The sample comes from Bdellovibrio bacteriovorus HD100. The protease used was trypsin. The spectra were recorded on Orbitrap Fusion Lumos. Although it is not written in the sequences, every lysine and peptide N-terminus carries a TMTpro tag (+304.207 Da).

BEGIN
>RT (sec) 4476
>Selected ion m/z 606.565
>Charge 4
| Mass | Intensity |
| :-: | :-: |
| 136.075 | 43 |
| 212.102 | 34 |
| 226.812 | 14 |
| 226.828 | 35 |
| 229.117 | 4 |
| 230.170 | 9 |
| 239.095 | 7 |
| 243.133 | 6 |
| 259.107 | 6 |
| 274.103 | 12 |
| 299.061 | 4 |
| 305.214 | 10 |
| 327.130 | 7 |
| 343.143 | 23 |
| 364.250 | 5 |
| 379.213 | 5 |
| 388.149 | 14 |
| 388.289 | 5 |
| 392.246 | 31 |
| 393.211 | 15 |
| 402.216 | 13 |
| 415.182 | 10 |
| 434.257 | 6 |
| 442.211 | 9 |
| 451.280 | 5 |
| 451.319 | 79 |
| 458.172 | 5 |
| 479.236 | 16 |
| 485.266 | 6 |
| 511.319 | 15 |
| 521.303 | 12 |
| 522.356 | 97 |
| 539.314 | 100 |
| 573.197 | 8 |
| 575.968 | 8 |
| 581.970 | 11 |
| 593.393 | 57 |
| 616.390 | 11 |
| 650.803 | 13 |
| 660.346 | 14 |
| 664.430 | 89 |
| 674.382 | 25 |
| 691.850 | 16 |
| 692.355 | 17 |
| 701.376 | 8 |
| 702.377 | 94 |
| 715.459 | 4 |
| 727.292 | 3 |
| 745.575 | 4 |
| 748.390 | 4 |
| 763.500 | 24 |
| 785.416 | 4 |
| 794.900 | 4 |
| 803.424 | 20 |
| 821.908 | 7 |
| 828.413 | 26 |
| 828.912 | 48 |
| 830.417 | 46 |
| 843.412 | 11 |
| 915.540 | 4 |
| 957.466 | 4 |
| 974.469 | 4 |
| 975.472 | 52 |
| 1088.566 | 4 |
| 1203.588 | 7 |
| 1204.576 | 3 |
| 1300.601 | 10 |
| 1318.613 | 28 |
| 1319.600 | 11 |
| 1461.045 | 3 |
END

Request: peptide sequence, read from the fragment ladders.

The precursor has m/z 606.565 and charge 4+, which gives a neutral mass of 2422.231 Da.

Take water plus a proton (19.018) as the start and read the y series from the C-terminus:
y1 451.319: +432.301 = K(+304.21)
y2 522.356: +71.037 = A
y3 593.393: +71.037 = A
y4 664.430: +71.037 = A
y5 763.500: +99.070 = V
Going from the last y ion to the whole peptide (MH+): 1659.74 = a gap (residues unknown)

b ions in order from the N-terminus, measured from a proton (1.007):
b1 392.246: +391.239 = S with the terminal +304.21
b2 539.314: +147.068 = F
b3 702.377: +163.063 = Y
b4 803.424: +101.047 = T
b6 975.472: +172.048 = a gap, perhaps D + G
b7 1088.566: +113.094 = L/I
b8 1203.588: +115.022 = D
b9 1318.613: +115.025 = D

Joining the ladders at b 1318.613 and y 763.500: 342.13 = a gap (residues unknown)

Partial sequence: SFYT<172.048>LDD<342.13>VAAAK. L is written for L/I.

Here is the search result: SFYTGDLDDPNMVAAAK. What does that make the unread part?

Gap 172.048 -> GD (172.048)
Gap 342.13 -> PNM (342.136)
Calculated mass 2422.234 Da; observed 2422.231 Da.

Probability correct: 0.99
Assignments:
539.314  b2
522.356  y2
702.377  b3
664.430  y4
451.319  y1
593.393  y3
975.472  b6
136.075  immonium Y
212.102  internal-PN
392.246  b1
1318.613  b9
674.382  a3
763.500  y5
343.143  internal-PNM
803.424  b4
511.319  a2
274.103  internal-TGD
521.303  b2-H2O
1300.601  b9-H2O
305.214  tag ion
442.211  internal-PNMV
1203.588  b8
327.130  internal-DPN
458.172  internal-DPNM
364.250  a1
1088.566  b7
229.117  internal-DL
957.466  b6-H2O
785.416  b4-H2O